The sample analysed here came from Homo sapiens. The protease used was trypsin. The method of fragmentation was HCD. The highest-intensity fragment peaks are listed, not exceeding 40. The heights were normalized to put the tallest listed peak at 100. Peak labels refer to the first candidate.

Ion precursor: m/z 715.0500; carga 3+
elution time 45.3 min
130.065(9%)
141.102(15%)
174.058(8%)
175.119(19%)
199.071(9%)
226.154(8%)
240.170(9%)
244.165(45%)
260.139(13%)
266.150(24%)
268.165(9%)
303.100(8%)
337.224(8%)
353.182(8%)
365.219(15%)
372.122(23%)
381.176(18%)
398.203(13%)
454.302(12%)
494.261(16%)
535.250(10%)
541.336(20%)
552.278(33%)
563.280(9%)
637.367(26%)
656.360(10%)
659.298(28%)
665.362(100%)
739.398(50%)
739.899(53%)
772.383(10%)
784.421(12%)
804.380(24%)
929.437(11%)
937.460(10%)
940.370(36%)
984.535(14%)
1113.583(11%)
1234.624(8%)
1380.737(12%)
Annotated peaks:
244.165	y2 +PK
454.302	y4 +PL
541.336	y5 +S
656.360	y6 +D
784.421	y7 +Q
984.535	y9 +SI
1113.583	y10 +E
1380.737	y13 +PAV
739.398	y14^2+ +P
226.154	y2-H2O
381.176	b4-H2O
535.250	b6-H2O
266.150	int(PPA)
268.165	int(PGI)
365.219	int(PGIP)
494.261	int(PPAVE)
739.899	y14^2+ 13C
Ranking:
  [+42.0106]-VDAAPGIPPAVESIQDSPLPK: 90%
Molecular formula: C96H155N23O32 | Calculated mass: 2142.1209 Da | Share of listed intensity explained: 44% | Bond coverage: 9 of 20 | Precursor neutral mass: 2142.128 Da | Order not shown by the fragments: V1-I7, P9-V11, S13-I14, P18-L19, P20-K21